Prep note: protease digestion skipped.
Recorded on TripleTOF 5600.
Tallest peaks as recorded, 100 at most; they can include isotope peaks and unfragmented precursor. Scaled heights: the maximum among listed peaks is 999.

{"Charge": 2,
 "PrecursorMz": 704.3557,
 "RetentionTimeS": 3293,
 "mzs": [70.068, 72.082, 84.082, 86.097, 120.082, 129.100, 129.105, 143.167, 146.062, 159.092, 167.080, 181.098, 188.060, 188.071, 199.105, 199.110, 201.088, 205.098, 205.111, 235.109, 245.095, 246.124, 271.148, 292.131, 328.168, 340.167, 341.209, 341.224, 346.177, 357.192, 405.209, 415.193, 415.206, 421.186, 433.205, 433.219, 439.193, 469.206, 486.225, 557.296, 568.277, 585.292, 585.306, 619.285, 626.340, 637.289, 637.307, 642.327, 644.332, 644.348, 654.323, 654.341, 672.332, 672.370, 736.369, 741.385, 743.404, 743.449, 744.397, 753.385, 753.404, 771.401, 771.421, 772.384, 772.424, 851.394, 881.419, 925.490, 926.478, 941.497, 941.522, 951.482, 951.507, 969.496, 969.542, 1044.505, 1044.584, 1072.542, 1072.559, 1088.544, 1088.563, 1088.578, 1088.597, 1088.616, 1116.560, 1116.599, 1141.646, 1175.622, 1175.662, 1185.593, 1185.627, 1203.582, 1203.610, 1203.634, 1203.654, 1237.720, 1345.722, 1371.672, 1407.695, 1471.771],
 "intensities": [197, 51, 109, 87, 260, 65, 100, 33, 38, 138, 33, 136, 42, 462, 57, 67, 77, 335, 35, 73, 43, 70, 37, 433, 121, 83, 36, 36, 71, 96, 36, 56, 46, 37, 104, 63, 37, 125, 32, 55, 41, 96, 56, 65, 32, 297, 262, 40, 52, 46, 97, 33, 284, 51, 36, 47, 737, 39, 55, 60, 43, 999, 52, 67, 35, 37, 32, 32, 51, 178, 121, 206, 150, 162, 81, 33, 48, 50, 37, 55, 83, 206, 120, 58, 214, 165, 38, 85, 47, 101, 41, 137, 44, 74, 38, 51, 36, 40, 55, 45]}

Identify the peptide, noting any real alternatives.
AEREVSVPTFSW, 99%

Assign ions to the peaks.
205.098 -> y1 | 292.131 -> y2 | 439.193 -> y3 | 637.307 -> y5 | 736.369 -> y6 | 201.088 -> b2 | 357.192 -> b3 | 486.225 -> b4 | 585.306 -> b5 | 672.332 -> b6 | 771.401 -> b7 | 969.496 -> b9 | 1116.560 -> b10 | 1203.610 -> b11 | 421.186 -> y3-H2O | 619.285 -> y5-H2O | 340.167 -> b3-NH3 | 469.206 -> b4-NH3 | 568.277 -> b5-NH3 | 654.323 -> b6-H2O | 753.385 -> b7-H2O | 951.482 -> b9-H2O | 1185.593 -> b11-H2O | 743.404 -> a7 | 1088.578 -> a10 | 1407.695 -> p | 181.098 -> internal PT-H2O | 199.110 -> internal PT | 235.109 -> internal FS | 328.168 -> internal PTF-H2O | 346.177 -> internal PTF | 415.193 -> internal ERE | 70.068 -> imm P | 72.082 -> imm V | 120.082 -> imm F | 159.092 -> imm W

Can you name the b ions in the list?
b2, b3, b4, b5, b6, b7, b9, b10 and b11.

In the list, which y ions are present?
y1, y2, y3, y5 and y6.

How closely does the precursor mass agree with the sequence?
Theory gives m/z 704.3488; the error is then +9.8 ppm.